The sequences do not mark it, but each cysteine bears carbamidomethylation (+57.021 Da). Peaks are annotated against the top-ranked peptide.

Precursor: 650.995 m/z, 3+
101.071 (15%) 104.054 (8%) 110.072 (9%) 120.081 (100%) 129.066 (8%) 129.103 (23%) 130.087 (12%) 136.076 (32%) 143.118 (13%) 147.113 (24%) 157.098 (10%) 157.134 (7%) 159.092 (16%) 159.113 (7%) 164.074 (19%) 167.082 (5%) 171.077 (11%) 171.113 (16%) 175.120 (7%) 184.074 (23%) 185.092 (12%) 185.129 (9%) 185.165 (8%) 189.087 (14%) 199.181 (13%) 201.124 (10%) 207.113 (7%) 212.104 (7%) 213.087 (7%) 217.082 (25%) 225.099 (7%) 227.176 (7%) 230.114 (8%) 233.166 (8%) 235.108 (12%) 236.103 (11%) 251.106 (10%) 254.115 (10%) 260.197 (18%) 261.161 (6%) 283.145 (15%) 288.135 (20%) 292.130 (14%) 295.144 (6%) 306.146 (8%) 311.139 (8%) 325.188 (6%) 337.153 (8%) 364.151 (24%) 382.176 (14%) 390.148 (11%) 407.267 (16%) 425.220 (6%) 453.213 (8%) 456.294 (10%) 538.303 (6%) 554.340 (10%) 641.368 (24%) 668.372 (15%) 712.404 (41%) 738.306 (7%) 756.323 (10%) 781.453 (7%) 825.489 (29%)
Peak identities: 147.113 (y1) | 260.197 (y2) | 407.267 (y3) | 554.340 (y4) | 641.368 (y5) | 712.404 (y6) | 825.489 (y7) | 217.082 (b2) | 364.151 (b3) | 756.323 (b6) | 129.103 (y1-H2O) | 130.087 (y1-NH3) | 738.306 (b6-H2O) | 189.087 (a2) | 157.098 (int PS-CO) | 157.134 (int IA-CO) | 167.082 (int PS-H2O) | 185.092 (int PS) | 185.129 (int IA) | 207.113 (int SF-CO) | 212.104 (int QT-H2O) | 230.114 (int QT) | 233.166 (int FL-CO) | 235.108 (int SF) | 261.161 (int FL) | 283.145 (int FY-CO) | 288.135 (int ASF-H2O) | 292.130 (int YQ) | 295.144 (int FF) | 306.146 (int ASF) | 311.139 (int FY) | 382.176 (int SFF) | 453.213 (int ASFF) | 101.071 (imm(Q)) | 120.081 (imm(F)) | 136.076 (imm(Y))
Suggested sequence: TDFYQTPSSVIASFFLK, probability 0.90
Modified residues: none
Molecular formula: C93H135N19O27
Cleavages seen: 10 of 16
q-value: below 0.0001
Source protein: Diploid state maintenance protein chpA (NCU03087, V5IRK3)
Protein positions: 214-230
Taxon: Neurospora crassa
Measured neutral mass: 1949.963 Da

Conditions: Taxonomy: Neurospora crassa. Recorded for this sample: strain: FGSC 2489; genotype: wild type; medium: Vogel's salts, pre-grown on 2% sucrose; treatment: cellobiose; dose: 0.5%; time: 2 minute. Cleavage enzyme: trypsin. The instrument was Q Exactive.